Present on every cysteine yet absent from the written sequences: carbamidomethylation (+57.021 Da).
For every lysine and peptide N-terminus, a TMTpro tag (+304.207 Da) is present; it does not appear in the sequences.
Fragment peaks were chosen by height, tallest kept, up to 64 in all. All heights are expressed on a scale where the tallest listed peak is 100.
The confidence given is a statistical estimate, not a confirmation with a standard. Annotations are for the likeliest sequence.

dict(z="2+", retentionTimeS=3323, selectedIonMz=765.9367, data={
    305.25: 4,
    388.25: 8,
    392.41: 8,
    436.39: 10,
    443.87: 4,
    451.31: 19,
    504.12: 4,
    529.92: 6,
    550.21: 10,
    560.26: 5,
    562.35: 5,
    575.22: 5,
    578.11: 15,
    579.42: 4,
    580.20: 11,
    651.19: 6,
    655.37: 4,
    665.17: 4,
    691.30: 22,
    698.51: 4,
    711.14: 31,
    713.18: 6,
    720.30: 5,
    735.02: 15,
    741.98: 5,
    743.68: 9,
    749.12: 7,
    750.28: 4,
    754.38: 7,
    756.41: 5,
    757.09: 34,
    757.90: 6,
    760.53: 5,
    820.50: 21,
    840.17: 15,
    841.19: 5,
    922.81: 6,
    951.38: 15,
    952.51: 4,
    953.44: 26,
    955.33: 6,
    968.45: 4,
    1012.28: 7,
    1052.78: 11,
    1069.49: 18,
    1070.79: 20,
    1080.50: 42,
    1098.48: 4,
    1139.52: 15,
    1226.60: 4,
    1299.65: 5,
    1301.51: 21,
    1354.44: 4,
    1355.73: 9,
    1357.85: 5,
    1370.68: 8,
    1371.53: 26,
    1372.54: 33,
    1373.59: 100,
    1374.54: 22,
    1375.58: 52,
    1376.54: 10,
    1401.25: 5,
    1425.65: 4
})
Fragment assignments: 451.31 [y1], 550.21 [a3], 560.26 [b3-H2O], 562.35 [y2-H2O], 578.11 [b3], 580.20 [y2], 691.30 [b4], 711.14 [y3], 757.09 [precursor-H2O++], 820.50 [b5], 840.17 [y4], 841.19 [y4 M+1], 951.38 [b6], 952.51 [b6 M+1], 953.44 [y5], 1080.50 [b7], 1139.52 [y7]
Ranking: {"SSVLEMEK": "99%"}
Mods: only the fixed ones
Theoretical neutral mass: 1529.8620 Da
Mass error: -2.1 ppm
Share of listed intensity explained: 36%
Backbone bonds with an ion: 6 of 7
From protein: Protein phosphatase 1 regulatory subunit 12B (PPP1R12B, O60237)
Protein positions: 929-936
Neutral mass: 1529.859 Da
Residues the ladder does not order: S2-V3

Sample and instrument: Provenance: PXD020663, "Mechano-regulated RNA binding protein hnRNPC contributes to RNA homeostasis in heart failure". Taxonomy: Homo sapiens. Peptides were produced with trypsin as the protease. Mass spectrometer: Orbitrap Fusion Lumos. Fragmentation method: CID. Fragment m/z values are accurate only to about 0.5.